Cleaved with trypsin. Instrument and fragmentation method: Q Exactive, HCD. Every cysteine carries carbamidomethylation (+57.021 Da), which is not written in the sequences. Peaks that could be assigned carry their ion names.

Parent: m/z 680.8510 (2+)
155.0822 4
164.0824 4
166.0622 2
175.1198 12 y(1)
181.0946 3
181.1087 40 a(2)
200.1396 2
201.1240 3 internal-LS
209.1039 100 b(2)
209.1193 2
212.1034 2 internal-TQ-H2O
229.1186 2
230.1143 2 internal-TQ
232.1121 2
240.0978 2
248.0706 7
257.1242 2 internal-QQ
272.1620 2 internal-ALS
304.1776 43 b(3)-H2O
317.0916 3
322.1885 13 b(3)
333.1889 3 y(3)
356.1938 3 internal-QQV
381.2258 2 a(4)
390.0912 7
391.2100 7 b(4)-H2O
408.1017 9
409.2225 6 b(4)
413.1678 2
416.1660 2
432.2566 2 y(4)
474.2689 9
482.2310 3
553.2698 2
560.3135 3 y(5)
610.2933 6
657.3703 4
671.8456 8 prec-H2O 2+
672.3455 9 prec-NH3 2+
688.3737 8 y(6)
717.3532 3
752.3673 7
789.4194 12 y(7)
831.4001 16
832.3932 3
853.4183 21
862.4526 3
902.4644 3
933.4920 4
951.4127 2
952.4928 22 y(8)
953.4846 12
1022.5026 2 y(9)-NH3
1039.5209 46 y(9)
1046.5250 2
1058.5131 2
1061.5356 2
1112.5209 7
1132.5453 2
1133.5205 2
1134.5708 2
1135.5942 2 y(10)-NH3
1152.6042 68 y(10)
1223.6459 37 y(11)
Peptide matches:
  HALSYTQQVASR [secure]
Elemental formula: C58H93N19O19 | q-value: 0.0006 | Neutral mass: 1359.687 Da